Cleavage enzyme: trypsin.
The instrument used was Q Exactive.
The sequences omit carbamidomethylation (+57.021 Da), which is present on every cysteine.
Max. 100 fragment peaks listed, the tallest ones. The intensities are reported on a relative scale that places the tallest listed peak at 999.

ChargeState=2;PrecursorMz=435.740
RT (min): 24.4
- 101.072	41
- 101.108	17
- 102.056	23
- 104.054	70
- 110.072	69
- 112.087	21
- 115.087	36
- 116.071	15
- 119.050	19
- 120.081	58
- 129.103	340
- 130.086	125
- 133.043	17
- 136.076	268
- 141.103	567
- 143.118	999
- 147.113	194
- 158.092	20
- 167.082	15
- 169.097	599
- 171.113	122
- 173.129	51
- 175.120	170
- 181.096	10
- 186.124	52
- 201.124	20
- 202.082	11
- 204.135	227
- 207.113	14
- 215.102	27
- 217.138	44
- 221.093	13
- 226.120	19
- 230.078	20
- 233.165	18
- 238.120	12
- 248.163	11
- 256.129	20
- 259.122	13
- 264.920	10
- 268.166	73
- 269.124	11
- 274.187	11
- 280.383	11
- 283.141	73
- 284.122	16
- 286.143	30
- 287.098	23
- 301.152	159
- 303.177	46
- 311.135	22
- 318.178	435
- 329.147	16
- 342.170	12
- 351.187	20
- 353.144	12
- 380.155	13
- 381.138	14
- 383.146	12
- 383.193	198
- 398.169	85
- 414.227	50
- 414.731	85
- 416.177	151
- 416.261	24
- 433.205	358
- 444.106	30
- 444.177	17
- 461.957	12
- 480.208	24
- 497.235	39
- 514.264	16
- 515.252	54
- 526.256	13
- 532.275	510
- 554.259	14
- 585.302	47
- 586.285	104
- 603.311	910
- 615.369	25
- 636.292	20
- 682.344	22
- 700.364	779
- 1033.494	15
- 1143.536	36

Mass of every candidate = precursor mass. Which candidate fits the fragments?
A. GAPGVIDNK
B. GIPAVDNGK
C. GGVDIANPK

GIPAVDNGK, listed as B.

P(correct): 99%
Annotation: y1+ +K 147.113; y2+ +G 204.135; y3+ +N 318.178; y4+ +D 433.205; y5+ +V 532.275; y6+ +A 603.311; y7+ +P 700.364; b2+ +GI 171.113; b3+ +P 268.166; y1-H2O+ 129.103; y1-NH3+ 130.086; y2-H2O+ 186.124; y3-NH3+ 301.152; y4-NH3+ 416.177; y5-H2O+ 514.264; y5-NH3+ 515.252; y6-H2O+ 585.302; y6-NH3+ 586.285; y7-NH3++ 342.170; a2+ 143.118; PA-CO internal 141.103; PA internal 169.097; DN-CO internal 202.082; VD internal 215.102; DN internal 230.078; DNG internal 287.098; VDN internal 329.147; PAVD internal 383.193; PAVDN internal 497.235; PAVDNG internal 554.259; imm(K) 101.108